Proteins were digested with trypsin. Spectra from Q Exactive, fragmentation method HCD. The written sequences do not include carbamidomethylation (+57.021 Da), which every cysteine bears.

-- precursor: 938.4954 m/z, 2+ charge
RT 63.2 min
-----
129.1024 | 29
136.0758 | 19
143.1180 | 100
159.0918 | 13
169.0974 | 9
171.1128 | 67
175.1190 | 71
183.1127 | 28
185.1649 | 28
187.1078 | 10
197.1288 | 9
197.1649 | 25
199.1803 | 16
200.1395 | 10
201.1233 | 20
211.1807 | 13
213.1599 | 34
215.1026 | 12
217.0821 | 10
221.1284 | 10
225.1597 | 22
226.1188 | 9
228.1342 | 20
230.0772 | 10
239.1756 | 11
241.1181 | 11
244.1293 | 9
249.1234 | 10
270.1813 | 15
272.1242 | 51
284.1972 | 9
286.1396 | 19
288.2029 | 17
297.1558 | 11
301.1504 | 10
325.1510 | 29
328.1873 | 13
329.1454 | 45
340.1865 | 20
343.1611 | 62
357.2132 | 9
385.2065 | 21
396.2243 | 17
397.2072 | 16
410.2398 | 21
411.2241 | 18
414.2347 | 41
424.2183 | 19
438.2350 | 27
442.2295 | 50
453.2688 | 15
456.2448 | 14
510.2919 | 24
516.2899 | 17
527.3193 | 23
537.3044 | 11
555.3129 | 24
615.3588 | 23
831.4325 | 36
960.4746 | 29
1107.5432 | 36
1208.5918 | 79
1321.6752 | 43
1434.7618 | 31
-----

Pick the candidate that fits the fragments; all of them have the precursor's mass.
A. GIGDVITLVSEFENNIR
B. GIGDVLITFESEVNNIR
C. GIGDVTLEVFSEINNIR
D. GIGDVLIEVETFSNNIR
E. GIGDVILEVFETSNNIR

Candidate B.

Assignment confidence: 0.99
Assignments: 175.12 [y1]; 288.20 [y2]; 516.29 [y4]; 615.36 [y5]; 831.43 [y7]; 960.47 [y8]; 1107.54 [y9]; 1208.59 [y10]; 1321.68 [y11]; 1434.76 [y12]; 171.11 [b2]; 228.13 [b3]; 343.16 [b4]; 442.23 [b5]; 555.31 [b6]; 325.15 [b4-H2O]; 424.22 [b5-H2O]; 537.30 [b6-H2O]; 143.12 [a2]; 200.14 [a3]; 414.23 [a5]; 527.32 [a6]; 185.16 [int VL-CO]; 187.11 [int DV-CO]; 213.16 [int VL]; 215.10 [int DV]; 217.08 [int ES]; 221.13 [int TF-CO]; 249.12 [int TF]; 272.12 [int GDV]; 286.14 [int IGD]; 328.19 [int DVL]; 385.21 [int IGDV]